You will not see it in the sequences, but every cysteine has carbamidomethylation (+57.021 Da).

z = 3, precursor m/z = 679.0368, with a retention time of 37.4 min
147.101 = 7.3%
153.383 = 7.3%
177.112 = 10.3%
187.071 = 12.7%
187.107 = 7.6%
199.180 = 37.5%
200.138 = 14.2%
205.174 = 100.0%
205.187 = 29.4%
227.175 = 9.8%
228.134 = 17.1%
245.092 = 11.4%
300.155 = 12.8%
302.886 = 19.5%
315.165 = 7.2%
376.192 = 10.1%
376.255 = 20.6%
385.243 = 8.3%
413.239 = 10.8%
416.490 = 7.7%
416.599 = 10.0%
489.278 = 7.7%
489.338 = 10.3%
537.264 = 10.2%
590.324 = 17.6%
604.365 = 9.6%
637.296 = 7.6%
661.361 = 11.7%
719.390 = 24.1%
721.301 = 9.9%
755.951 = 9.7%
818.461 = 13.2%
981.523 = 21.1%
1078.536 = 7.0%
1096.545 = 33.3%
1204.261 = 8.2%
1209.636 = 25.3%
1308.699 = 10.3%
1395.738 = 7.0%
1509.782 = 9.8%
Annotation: 376.255 y3, 489.338 y4, 604.365 y5, 719.390 y6, 818.461 y7, 981.523 y8, 1096.545 y9, 1209.636 y10, 1308.699 y11, 1395.738 y12, 1509.782 y13, 227.175 b2, 413.239 b4, 1078.536 y9-H2O, 199.180 a2, 385.243 a4, 300.155 int(LGE), 315.165 int(INS)
Match: LLGEINSVIDYVDDIKTK, probability 0.99
PTMs: none | Elemental formula: C91H151N21O31 | Theoretical neutral mass: 2034.0885 Da | Protein match: Laminin subunit alpha-2 (Lama2, Q60675) | Protein positions: 1841-1858 | Neutral mass: 2034.089 Da

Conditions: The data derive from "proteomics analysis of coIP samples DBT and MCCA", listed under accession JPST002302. This one is from Mus musculus. Sample conditions: genotype: wild type; treatment: anti-MCCA antibody pull-down. The proteins had been digested by trypsin. Acquisition: HCD on Q Exactive.